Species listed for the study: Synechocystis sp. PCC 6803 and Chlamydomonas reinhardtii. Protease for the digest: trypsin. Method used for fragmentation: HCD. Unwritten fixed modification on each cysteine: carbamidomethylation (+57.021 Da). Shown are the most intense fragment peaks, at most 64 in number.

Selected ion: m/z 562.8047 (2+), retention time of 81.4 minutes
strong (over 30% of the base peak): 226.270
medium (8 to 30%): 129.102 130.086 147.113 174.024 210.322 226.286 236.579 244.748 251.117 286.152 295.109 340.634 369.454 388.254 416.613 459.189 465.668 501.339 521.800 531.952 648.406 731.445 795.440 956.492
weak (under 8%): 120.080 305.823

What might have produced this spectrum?
ESIM[Oxidation]FLAGIK
Est. probability: 99%

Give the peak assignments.
147.113 y1
388.254 y4
501.339 y5
648.406 y6
795.440 y7
129.102 y1-H2O
130.086 y1-NH3
731.445 y7-CH4SO
459.189 b4-H2O
120.080 imm. F